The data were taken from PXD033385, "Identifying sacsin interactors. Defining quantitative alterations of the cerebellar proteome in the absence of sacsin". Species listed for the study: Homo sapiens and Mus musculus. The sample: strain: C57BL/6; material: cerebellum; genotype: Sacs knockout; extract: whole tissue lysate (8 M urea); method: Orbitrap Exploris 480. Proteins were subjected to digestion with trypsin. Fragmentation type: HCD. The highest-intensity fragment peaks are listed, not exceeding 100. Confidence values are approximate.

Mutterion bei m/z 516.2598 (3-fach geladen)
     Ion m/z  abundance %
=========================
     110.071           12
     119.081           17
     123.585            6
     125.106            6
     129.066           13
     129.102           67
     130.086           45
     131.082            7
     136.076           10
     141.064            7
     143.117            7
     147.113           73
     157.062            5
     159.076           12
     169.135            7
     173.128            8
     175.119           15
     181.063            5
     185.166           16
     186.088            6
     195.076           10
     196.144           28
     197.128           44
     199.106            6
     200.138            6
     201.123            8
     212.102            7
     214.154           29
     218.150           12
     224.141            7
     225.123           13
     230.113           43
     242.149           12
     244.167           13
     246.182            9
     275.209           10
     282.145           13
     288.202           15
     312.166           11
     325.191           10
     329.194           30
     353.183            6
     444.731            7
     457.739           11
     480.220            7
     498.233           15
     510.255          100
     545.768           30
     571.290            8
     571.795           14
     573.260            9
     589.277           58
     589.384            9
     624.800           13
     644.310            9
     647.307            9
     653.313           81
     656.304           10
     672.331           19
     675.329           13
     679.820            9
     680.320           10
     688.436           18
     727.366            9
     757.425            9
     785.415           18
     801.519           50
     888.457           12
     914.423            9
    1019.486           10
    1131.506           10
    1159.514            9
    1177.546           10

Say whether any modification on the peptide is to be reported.
No, none to report.

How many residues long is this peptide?
The peptide has 16 residues.

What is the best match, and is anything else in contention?
QLGASAMGRPEGSSAK
Est. probability: 99%

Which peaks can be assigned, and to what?
129.066 → internal GA
129.102 → y1-18
130.086 → y1-17
131.082 → internal AS-28
141.064 → internal AS-18
147.113 → y1
159.076 → internal AS
200.138 → y2-18
201.123 → y2-17
212.102 → internal ASA-18
214.154 → a2
218.150 → y2
224.141 → b2-18
225.123 → y5^2
230.113 → internal ASA
242.149 → b2
282.145 → b3-17
353.183 → b4-17
444.731 → y9^2
510.255 → y10^2
545.768 → y11^2
589.277 → y12^2
624.800 → y13^2
644.310 → y14-18^2
653.313 → y14^2
656.304 → b14-18^2
675.329 → y7
888.457 → y9
1019.486 → y10
1177.546 → y12

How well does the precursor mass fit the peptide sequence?
The mass error is +0.4 ppm, as the calculated m/z is 516.2596.

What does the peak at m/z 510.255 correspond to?
The ion y10^2 accounts for m/z 510.255: the last 10 residues (MGRPEGSSAK), charge 2+.

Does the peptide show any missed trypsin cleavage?
Count: 0.